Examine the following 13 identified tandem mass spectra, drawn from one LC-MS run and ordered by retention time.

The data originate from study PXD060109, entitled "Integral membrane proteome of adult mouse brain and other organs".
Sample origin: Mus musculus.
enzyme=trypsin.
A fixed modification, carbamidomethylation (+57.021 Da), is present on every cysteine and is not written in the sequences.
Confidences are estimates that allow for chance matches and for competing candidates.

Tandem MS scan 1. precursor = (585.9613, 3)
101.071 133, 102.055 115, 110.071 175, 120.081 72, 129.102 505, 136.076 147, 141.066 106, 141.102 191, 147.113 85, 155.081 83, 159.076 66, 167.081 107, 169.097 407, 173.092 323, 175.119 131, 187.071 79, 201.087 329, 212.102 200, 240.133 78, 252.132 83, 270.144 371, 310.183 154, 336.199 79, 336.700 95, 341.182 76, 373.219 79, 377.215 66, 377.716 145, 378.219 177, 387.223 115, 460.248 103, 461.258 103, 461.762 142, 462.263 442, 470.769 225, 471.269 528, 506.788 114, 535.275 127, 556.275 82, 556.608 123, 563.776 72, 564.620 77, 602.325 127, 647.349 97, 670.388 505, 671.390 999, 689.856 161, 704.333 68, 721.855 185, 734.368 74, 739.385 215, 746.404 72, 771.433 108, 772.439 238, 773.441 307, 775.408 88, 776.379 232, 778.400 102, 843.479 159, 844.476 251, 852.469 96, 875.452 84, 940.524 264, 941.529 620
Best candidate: AEIKEM[Oxidation]GEIHRELNA - 0.90
Mods: oxidation on M6
Explained intensity: 17%
Ions assigned: E immonium = 102.06, H immonium = 110.07, a2 = 173.09, y2-NH3 = 187.07, b2 = 201.09, y5 = 602.33, y12-CH4SO^2 = 689.86, y12^2 = 721.86, y6 = 739.39, y13-CH4SO^2 = 746.40, y13^2 = 778.40, y7 = 852.47

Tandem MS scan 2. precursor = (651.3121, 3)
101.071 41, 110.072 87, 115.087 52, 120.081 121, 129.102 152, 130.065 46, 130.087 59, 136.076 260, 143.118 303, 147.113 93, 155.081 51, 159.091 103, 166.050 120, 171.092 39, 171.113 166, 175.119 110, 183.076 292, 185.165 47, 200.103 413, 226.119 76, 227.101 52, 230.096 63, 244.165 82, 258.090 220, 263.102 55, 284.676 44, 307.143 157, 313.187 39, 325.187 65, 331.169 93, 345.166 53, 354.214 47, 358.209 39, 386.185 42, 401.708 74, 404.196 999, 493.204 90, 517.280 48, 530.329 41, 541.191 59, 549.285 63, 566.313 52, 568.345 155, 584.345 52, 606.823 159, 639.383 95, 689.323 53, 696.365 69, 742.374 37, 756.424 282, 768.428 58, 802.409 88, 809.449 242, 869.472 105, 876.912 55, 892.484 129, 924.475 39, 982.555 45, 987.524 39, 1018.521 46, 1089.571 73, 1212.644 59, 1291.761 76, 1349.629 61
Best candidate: AQFDYDPQKDNLIPCK - 0.90
Mods: only the fixed ones
Explained intensity: 44%
Taxon: Mus musculus
Ions assigned: Q immonium = 101.07, F immonium = 120.08, y1-H2O = 129.10, y1-NH3 = 130.09, Y immonium = 136.08, y1 = 147.11, b2-NH3 = 183.08, b2 = 200.10, y2 = 307.14, internal PQK = 354.21, y3-H2O = 386.19, y3 = 404.20, y4 = 517.28, internal FDYD = 541.19, y10^2 = 606.82, internal PQKDNL = 696.37, y14^2 = 876.91, y8 = 987.52, y10 = 1212.64
Likely co-fragmented peptide: VAPEEHPVLLTEAPLNPK, charge 3, m/z 652.03; its peaks: b2 = 171.11, y2 = 244.17, y3 = 358.21, y5 = 568.35, y6 = 639.38, y7 = 768.43, y8 = 869.47, y9 = 982.56, y12 = 1291.76

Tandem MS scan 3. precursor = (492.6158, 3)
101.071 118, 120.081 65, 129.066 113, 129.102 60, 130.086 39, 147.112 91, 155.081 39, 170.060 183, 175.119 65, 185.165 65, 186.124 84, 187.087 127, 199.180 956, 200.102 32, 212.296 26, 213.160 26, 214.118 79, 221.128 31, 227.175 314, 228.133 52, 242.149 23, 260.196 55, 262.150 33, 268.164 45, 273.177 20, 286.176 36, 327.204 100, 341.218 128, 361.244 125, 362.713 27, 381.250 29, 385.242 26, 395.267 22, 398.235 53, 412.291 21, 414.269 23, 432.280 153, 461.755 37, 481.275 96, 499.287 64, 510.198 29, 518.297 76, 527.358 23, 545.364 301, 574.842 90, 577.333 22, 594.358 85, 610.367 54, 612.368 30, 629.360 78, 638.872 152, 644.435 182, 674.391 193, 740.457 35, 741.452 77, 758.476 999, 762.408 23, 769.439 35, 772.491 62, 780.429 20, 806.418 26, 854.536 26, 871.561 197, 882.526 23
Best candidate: GAAGALLVYDITRR - 0.90
Mods: none
Explained intensity: 15%
Ions assigned: a2 = 101.07, b2 = 129.07, y1 = 175.12, b3 = 200.10, y4^2 = 273.18, y7^2 = 461.76, y8^2 = 518.30, y9^2 = 574.84, y10^2 = 610.37, y11^2 = 638.87, y12^2 = 674.39, y6-NH3 = 806.42
Likely co-fragmented peptide: LLNVLATIK, charge 2, m/z 492.83; its peaks: y1 = 147.11, b2 = 227.18, y2 = 260.20, b3 = 341.22, y3 = 361.24, y4 = 432.28, y5 = 545.36, y6 = 644.44, y7 = 758.48, y8 = 871.56

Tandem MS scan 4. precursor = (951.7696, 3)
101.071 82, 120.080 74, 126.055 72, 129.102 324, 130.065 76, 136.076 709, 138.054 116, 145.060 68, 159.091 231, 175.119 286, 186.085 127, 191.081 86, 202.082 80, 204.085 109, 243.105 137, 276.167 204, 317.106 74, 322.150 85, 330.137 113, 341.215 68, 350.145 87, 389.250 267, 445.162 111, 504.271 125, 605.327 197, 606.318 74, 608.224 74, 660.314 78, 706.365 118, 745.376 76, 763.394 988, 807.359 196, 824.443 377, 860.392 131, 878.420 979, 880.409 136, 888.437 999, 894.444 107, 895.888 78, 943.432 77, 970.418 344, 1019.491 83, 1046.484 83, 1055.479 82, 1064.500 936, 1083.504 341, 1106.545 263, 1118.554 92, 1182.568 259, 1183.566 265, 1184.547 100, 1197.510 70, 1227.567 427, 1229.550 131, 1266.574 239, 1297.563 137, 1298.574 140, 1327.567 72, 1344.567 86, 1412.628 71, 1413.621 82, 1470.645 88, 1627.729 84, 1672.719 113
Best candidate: KLSSDEM[Oxidation]YLVDSGGQYWDGTTDITR - 0.99
Mods: oxidation on M7
Explained intensity: 61%
Taxon: Mus musculus
Ions assigned: Q immonium = 101.07, Y immonium = 136.08, internal SG = 145.06, W immonium = 159.09, y1 = 175.12, internal GQ = 186.09, internal SGG = 202.08, y2 = 276.17, internal DSGG = 317.11, b6-NH3^2 = 322.15, y3 = 389.25, y4 = 504.27, y5 = 605.33, b6 = 660.31, y6 = 706.37, y7-H2O = 745.38, y7 = 763.39, b7 = 807.36, y8 = 878.42, b8 = 970.42, y9-H2O = 1046.48, y9 = 1064.50, b9 = 1083.50, b10 = 1182.57, b10 M+1 = 1183.57, y10 = 1227.57, y23-H2O^2 = 1297.56, y12 = 1412.63, y12 M+1 = 1413.62

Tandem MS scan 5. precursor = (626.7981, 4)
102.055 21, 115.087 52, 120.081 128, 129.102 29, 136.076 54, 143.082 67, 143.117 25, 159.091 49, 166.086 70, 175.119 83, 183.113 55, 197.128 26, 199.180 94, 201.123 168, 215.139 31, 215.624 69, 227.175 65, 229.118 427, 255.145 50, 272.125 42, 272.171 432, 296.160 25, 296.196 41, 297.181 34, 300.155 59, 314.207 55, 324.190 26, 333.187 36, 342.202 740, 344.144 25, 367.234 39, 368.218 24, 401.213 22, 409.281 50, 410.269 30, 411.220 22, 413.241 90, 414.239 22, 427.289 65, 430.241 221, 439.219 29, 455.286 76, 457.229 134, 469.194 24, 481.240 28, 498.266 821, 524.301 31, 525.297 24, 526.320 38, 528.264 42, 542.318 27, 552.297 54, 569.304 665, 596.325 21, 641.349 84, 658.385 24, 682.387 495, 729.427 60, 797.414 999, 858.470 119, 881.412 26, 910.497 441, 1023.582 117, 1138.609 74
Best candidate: AAEVWMDEYKHFYYAAVPSAR - 0.90
Mods: none
Explained intensity: 10%
Taxon: Mus musculus
Ions assigned: E immonium = 102.06, a2 = 115.09, F immonium = 120.08, Y immonium = 136.08, b2 = 143.08, W immonium = 159.09, y1 = 175.12, y4^2 = 215.62, b3 = 272.13, y3 = 333.19, y4 = 430.24
Likely co-fragmented peptide: LDLLDLAPEPR, charge 2, m/z 626.35; its peaks: b2 = 229.12, y2 = 272.17, b3 = 342.20, y3 = 401.21, b4 = 455.29, y4 = 498.27, y5 = 569.30, y6 = 682.39, y7 = 797.41, y8 = 910.50, y9 = 1023.58, y10 = 1138.61

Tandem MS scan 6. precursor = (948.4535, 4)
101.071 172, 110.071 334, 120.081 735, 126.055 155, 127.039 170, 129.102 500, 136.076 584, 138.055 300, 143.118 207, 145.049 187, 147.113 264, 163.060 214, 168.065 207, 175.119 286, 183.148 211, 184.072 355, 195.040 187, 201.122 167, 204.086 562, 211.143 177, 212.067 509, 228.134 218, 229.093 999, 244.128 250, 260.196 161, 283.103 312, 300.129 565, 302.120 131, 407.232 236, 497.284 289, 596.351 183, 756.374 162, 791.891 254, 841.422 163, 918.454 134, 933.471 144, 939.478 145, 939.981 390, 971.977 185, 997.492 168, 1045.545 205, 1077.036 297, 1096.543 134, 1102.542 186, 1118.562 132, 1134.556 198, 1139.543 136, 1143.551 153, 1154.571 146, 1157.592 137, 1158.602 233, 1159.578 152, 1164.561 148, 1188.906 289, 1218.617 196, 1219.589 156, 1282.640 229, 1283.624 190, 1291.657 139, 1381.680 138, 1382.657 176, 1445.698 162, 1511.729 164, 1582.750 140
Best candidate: NNASTDYDLSDKSINPLGGFVHYGEVTNDFIM[Oxidation]LK - 0.90
Mods: oxidation on M32
Explained intensity: 51%
Ions assigned: H immonium = 110.07, F immonium = 120.08, y1-H2O = 129.10, Y immonium = 136.08, y1 = 147.11, internal PL-CO = 183.15, internal LS = 201.12, internal PL = 211.14, b2-NH3 = 212.07, internal IN = 228.13, b2 = 229.09, internal DK = 244.13, y2 = 260.20, b3-NH3 = 283.10, b3 = 300.13, y3 = 407.23, y20^3 = 756.37, y13^2 = 791.89, y14^2 = 841.42, y17^2 = 971.98, y8 = 997.49, y19^2 = 1077.04, y31^3 = 1164.56, y11 = 1282.64, y12 = 1445.70, y13 = 1582.75

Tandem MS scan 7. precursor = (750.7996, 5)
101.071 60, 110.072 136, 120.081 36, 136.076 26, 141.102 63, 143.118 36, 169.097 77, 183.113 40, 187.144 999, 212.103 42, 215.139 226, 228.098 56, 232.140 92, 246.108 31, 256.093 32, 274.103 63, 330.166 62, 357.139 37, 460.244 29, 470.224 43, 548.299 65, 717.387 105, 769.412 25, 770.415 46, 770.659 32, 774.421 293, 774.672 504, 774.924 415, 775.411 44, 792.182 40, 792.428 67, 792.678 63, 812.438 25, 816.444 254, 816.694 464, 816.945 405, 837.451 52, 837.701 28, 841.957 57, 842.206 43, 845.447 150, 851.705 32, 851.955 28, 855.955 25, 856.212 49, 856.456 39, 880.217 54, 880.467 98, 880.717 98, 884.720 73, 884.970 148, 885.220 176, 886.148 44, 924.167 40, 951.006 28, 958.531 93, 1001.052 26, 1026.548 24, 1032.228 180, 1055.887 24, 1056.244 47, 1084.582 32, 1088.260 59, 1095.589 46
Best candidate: TLDGTPAPNIDKTELVERTEYLVVHLQGSLVEGR - 0.90
Mods: none
Explained intensity: 36%
Taxon: Mus musculus
Ions assigned: Q immonium = 101.07, H immonium = 110.07, Y immonium = 136.08, a2 = 187.14, b2 = 215.14, y2 = 232.14, internal DGT-H2O = 256.09, internal DGT = 274.10, b3 = 330.17, b5-H2O = 470.22, y10^2 = 548.30, y7 = 717.39, y8 = 845.45, y24^3 = 924.17, y9 = 958.53, y27^3 = 1032.23, y29^3 = 1088.26, y10 = 1095.59

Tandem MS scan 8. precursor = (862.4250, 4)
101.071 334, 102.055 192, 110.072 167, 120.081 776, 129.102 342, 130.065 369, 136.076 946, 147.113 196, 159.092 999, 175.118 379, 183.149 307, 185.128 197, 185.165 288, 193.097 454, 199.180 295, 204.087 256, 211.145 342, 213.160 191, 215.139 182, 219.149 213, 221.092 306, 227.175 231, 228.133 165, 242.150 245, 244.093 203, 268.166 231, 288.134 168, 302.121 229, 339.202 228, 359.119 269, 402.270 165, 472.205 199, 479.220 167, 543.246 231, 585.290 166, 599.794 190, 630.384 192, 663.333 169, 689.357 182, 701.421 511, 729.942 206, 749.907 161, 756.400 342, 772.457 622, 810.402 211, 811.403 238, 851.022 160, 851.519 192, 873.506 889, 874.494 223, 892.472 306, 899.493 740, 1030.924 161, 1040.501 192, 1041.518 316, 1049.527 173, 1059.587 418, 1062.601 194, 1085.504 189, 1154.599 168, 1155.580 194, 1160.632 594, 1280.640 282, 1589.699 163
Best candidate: GYEQSAYDGRDYLALNEDLITWTAADLAALK - 0.90
Mods: none
Explained intensity: 41%
Ions assigned: Q immonium = 101.07, E immonium = 102.06, y1-H2O = 129.10, Y immonium = 136.08, y1 = 147.11, W immonium = 159.09, a2 = 193.10, b2 = 221.09, internal NED = 359.12, y4 = 402.27, internal LNED = 472.21, y6 = 630.38, y7 = 701.42, y8 = 772.46, y9 = 873.51, y10 = 1059.59, y11 = 1160.63, b14 = 1589.70

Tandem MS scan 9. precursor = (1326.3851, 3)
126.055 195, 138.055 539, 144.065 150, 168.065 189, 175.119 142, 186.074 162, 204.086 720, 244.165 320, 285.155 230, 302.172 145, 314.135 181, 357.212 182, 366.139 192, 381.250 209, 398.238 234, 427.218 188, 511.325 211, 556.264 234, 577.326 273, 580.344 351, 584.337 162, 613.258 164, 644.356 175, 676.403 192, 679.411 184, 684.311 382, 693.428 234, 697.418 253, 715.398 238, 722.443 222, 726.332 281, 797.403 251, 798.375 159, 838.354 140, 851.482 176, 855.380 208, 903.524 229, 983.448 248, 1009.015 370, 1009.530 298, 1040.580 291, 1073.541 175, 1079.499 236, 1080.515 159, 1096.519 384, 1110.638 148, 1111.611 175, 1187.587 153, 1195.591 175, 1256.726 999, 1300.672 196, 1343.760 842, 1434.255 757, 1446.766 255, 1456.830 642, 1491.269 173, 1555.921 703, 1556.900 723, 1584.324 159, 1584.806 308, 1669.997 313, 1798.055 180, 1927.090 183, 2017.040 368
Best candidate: VSIGVQLLWNPGILILDEPTSGLDSFTAHNLVTTLSR - 0.90
Mods: none
Explained intensity: 31%
Taxon: Mus musculus
Ions assigned: y1 = 175.12, internal GVQ = 285.16, internal VTT = 302.17, b4 = 357.21, internal PGIL = 381.25, internal IGVQ = 398.24, y5 = 577.33, b6 = 584.34, y6 = 676.40, b7-H2O = 679.41, b7 = 697.42, y8 = 903.52, y19^2 = 1009.02, y9 = 1040.58, y20^2 = 1073.54, b10 = 1110.64, y10 = 1111.61, y22^2 = 1187.59, y24^2 = 1300.67, y27^2 = 1434.26, y13 = 1446.77, y28^2 = 1491.27, y29^2 = 1584.32, y19 = 2017.04

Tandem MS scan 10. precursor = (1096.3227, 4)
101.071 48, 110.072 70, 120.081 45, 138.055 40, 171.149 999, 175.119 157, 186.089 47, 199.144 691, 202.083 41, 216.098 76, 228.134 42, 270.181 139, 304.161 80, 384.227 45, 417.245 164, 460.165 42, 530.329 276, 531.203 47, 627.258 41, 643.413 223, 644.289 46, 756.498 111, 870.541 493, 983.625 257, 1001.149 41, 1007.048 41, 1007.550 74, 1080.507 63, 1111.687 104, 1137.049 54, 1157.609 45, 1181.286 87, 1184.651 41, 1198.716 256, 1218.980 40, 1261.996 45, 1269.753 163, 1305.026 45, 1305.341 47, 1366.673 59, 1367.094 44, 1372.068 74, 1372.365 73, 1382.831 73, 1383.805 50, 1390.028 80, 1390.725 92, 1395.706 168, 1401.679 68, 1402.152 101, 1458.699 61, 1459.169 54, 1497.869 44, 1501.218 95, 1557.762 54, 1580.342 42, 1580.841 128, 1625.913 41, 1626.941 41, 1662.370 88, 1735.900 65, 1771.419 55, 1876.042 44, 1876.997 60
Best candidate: VVANSEEIAFYGGHEVELALLQHSYQDLASQINLILLER - 0.99
Mods: none
Explained intensity: 70%
Taxon: Mus musculus
Ions assigned: Q immonium = 101.07, H immonium = 110.07, F immonium = 120.08, a2 = 171.15, y1 = 175.12, internal AN = 186.09, b2 = 199.14, internal NS = 202.08, internal SQ = 216.10, internal IN = 228.13, b3 = 270.18, y2 = 304.16, b4 = 384.23, y3 = 417.25, internal NSEE = 460.17, y4 = 530.33, y5 = 643.41, y6 = 756.50, y7 = 870.54, y8 = 983.63, y17^2 = 1007.05, y17^2 M+1 = 1007.55, y9 = 1111.69, y10 = 1198.72, y11 = 1269.75, y12 = 1382.83, y13 = 1497.87, y28^2 = 1580.34, y28^2 M+1 = 1580.84, y14 = 1625.91

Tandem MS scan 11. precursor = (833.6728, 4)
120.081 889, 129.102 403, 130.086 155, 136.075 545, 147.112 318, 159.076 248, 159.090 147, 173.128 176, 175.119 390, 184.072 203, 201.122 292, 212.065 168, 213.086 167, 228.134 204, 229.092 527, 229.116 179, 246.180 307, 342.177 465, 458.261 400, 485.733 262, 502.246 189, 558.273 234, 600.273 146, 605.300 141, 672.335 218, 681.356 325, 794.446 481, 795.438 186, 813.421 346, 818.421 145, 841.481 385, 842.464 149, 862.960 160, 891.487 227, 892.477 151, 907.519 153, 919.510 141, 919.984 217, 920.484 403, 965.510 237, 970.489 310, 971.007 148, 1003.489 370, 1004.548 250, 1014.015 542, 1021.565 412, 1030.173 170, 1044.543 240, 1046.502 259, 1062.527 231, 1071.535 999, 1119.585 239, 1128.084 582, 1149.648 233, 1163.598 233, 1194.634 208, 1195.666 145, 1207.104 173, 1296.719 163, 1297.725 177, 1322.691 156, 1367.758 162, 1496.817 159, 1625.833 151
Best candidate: NNLSFIETSALDSTNVEEAFKNILTEIYR - 0.99
Mods: none
Explained intensity: 64%
Taxon: Mus musculus
Ions assigned: F immonium = 120.08, Y immonium = 136.08, internal SA = 159.08, internal LS-CO = 173.13, y1 = 175.12, internal LS = 201.12, b2-NH3 = 212.07, internal NL = 228.13, b2 = 229.09, internal LD = 229.12, b3 = 342.18, b5-H2O = 558.27, b6-NH3 = 672.34, y5 = 681.36, y6 = 794.45, y13^2 = 813.42, y14^2 = 862.96, y7 = 907.52, y15^2 = 919.98, y15^2 M+1 = 920.48, y8-NH3 = 1004.55, y17^2 = 1014.02, y8 = 1021.57, y18-H2O^2 = 1062.53, y18^2 = 1071.54, y19-NH3^2 = 1119.59, y19^2 = 1128.08, y9 = 1149.65, y20^2 = 1163.60, y21^2 = 1207.10, y10 = 1296.72, y10 M+1 = 1297.73, y11 = 1367.76, y12 = 1496.82, y13 = 1625.83

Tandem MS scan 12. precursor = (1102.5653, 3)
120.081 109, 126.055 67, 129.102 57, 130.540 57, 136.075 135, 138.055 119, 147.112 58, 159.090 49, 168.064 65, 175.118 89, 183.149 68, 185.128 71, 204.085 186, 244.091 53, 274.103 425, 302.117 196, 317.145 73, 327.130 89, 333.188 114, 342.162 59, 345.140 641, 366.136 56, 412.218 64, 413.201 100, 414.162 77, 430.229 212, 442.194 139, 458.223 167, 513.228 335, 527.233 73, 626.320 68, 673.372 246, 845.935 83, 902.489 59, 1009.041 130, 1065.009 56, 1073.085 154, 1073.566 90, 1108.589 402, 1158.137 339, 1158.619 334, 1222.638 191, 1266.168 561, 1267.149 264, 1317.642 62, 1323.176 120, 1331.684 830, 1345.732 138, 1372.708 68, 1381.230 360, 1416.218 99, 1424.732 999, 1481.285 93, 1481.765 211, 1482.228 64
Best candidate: TGDAISVMSEVAQTLLTQDVRVWVFPEGTR - 0.90
Mods: none
Explained intensity: 69%
Taxon: Mus musculus
Ions assigned: F immonium = 120.08, W immonium = 159.09, y1 = 175.12, internal AI = 185.13, internal QD = 244.09, b3 = 274.10, a4 = 317.15, b4-H2O = 327.13, y3 = 333.19, b4 = 345.14, a5 = 430.23, b5 = 458.22, b7-H2O = 626.32, y11^2 = 673.37, y17^2 = 1009.04, y18^2 = 1073.09, y19^2 = 1108.59, y20^2 = 1158.14, y21^2 = 1222.64, y22^2 = 1266.17, y23-NH3^2 = 1323.18, y23^2 = 1331.68, y11 = 1345.73, y24-NH3^2 = 1372.71, y24^2 = 1381.23, y25-NH3^2 = 1416.22, y25^2 = 1424.73, y26^2 = 1481.29

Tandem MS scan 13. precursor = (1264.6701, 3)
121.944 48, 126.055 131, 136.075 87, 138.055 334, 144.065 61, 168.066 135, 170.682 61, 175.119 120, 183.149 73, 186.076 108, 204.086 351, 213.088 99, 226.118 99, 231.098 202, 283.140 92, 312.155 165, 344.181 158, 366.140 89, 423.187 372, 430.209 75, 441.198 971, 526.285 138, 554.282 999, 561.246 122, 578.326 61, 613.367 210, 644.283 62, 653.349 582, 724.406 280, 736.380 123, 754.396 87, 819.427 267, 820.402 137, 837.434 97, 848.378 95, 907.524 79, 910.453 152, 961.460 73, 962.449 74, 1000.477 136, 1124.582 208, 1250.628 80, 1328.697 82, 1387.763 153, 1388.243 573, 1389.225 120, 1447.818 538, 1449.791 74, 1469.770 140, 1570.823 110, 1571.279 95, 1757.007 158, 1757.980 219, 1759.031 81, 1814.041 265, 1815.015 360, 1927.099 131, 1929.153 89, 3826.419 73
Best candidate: [Gln->pyro-Glu]-QVTELVTTYPQGFMTWLGPIVPLITLCHPDIIR - 0.90
Mods: cyclisation to pyroglutamate on the N-terminus
Explained intensity: 61%
Taxon: Mus musculus
Ions assigned: Y immonium = 136.08, y1 = 175.12, internal PD = 213.09, internal PQ = 226.12, internal TE = 231.10, internal PQG = 283.14, b3 = 312.16, internal TEL = 344.18, b4-H2O = 423.19, internal PQGF = 430.21, b4 = 441.20, a5 = 526.29, b5 = 554.28, internal PQGFM = 561.25, y5 = 613.37, b6 = 653.35, y12^2 = 724.41, b7-H2O = 736.38, b7 = 754.40, b8-H2O = 837.43, y16^2 = 907.52, y7 = 910.45, y9 = 1124.58, y24^2 = 1387.76, y12 = 1447.82, y15 = 1757.01, y16 = 1814.04, y17 = 1927.10